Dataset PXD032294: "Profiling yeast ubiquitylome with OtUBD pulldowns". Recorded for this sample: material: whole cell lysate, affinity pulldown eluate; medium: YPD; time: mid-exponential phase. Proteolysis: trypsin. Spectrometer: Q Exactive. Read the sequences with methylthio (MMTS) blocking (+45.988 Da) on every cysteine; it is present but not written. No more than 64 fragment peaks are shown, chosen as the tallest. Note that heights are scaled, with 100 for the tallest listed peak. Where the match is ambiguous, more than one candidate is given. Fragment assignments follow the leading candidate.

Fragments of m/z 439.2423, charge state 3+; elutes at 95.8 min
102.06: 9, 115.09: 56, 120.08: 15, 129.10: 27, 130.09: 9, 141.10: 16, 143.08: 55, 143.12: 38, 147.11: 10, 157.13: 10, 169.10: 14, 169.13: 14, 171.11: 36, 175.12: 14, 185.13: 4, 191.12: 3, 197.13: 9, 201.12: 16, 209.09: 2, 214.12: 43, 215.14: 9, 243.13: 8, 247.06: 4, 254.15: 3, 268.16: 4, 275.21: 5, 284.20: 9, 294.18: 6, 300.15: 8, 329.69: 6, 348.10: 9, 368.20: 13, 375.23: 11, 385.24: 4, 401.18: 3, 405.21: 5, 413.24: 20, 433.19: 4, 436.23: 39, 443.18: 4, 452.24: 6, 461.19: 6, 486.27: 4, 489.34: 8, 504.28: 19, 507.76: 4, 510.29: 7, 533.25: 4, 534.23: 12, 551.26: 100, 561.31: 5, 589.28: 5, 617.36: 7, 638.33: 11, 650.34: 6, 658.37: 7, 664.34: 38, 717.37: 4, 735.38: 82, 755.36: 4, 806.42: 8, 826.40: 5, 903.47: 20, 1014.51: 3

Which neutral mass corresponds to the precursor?
The value is 1314.705 Da, the product of (m/z − 1.00728) and 3.

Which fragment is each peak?
147.11 -> y1 | 275.21 -> y2 | 489.34 -> y4 | 638.33 -> y5 | 735.38 -> y6 | 368.20 -> y6^2 | 806.42 -> y7 | 903.47 -> y8 | 452.24 -> y8^2 | 171.11 -> b2 | 284.20 -> b3 | 413.24 -> b4 | 510.29 -> b5 | 129.10 -> y1-H2O | 130.09 -> y1-NH3 | 717.37 -> y6-H2O | 1014.51 -> y9-H2O | 507.76 -> y9-H2O^2 | 143.12 -> a2 | 385.24 -> a4 | 300.15 -> int GIE | 348.10 -> int PCT | 461.19 -> int PCTL | 589.28 -> int PCTLK | 102.06 -> E immonium

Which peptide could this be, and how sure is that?
LGIEPAPCTLKK (99%)

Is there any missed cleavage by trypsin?
Yes; the enzyme missed 1, after K11.

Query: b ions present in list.
b2, b3, b4 and b5.

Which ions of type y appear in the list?
y1, y2, y4, y5, y6, y7 and y8.

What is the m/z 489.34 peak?
The ion at m/z 489.34 is y4, corresponding to the last 4 residues (TLKK), charge 1+.